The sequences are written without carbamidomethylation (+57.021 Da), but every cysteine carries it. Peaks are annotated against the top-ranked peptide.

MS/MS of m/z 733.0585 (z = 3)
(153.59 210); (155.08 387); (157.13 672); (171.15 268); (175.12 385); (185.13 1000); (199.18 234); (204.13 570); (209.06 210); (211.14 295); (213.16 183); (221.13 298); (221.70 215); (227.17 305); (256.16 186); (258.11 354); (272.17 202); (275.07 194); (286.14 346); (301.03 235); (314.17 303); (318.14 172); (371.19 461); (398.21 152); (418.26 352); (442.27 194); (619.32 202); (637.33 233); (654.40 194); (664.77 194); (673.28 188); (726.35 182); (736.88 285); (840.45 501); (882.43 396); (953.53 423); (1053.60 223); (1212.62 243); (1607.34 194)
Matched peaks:
204.13 → y2+ +GK
418.26 → y4+ +TI
654.40 → y6+ +HV
840.45 → y8+ +GE
953.53 → y9+ +I
736.88 → y13++
185.13 → b2+ +LA
256.16 → b3+ +A
371.19 → b4+ +D
157.13 → a2+
258.11 → AAD internal
286.14 → ADV internal
314.17 → DVV internal
318.14 → GPY internal
Candidate: LAADVVVGPYCVIGEHVTIGK [90%]
Modifications: only the fixed ones
Formula: C99H161N25O29S
Calculated monoisotopic mass: 2196.1613 Da
Precursor mass error: -3.5 ppm
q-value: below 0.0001
Residues the ladder does not order: L1-A2, V5-G8, P9-V12, G14-E15, H16-V17, T18-I19, G20-K21

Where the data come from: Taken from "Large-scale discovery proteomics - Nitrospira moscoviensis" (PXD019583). Taxon: Nitrospira moscoviensis. Sample conditions: run type: fraction series; strain: M-1; genome: NZ_CP011801.1; material: cells; medium: NOB mineral salts medium with nitrite; setting: membrane bioreactor, steady state; extract: soluble protein fraction, high pH reversed-phase fractionated; fraction: high pH fraction 8. Digestion was done with trypsin. Mass spectrometer: Q Exactive.